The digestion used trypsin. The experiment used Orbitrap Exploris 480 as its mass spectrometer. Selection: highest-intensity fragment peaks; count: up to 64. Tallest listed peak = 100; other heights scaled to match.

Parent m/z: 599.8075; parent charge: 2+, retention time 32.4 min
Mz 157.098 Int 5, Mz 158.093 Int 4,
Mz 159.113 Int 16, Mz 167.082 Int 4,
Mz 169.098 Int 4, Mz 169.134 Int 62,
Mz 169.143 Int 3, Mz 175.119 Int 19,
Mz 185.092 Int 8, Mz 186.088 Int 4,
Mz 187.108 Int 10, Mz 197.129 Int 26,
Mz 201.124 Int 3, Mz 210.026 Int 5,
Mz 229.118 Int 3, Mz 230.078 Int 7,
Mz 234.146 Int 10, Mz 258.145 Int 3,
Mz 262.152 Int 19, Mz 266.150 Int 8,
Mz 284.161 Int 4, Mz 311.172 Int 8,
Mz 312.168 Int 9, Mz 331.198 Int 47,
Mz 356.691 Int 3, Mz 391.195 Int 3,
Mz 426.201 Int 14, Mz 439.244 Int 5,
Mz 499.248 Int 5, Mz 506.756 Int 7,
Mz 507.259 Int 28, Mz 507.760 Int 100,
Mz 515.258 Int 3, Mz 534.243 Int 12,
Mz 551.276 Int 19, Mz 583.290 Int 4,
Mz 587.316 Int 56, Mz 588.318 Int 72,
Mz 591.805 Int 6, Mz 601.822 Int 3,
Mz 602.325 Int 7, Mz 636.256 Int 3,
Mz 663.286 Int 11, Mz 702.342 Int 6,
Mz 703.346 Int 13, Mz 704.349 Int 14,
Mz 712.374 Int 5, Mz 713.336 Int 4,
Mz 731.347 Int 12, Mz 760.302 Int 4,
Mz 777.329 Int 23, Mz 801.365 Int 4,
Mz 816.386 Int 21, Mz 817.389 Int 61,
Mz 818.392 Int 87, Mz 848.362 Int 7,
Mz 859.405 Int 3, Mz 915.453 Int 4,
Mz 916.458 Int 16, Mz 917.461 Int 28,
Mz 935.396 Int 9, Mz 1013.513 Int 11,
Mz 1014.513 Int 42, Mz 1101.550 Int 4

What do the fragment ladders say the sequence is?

For the precursor at m/z 599.8075 in charge state 2+, the neutral mass is 1197.600 Da.

y-ion ladder, read starting at the C-terminus, from H2O plus a proton (19.018):
y1 175.119: +156.101 = R
y2 262.152: +87.033 = S
y3 391.195: +129.043 = E
y5 587.316: +196.121 = a gap that fits P + V (order open)
y6 702.342: +115.026 = D
y7 816.386: +114.044 = N
y8 915.453: +99.067 = V
Step from the final y ion to the whole peptide (MH+): 283.15 = residues not identified by this step

With a proton (1.007) as the starting point, the b ladder from the N-terminus reads:
b2 187.108: +186.101 = a gap that fits S + V (order open)
b3 284.161: +97.053 = P

These singly charged ions give only part of the sequence: <gap 186.101>PVND<gap 196.121>ESR.

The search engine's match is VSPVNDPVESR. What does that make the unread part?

- VS: calculated 186.100, observed 186.101
- PV: calculated 196.121, observed 196.121
Calculated mass 1197.599 Da; observed 1197.600 Da.

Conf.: 0.99
Ion assignments:
175.119	y1
262.152	y2
391.195	y3
587.316	y5
702.342	y6
816.386	y7
915.453	y8
506.756	y9++
187.108	b2
284.161	b3
158.093	y1-NH3
169.098	b2-H2O
266.150	b3-H2O
159.113	a2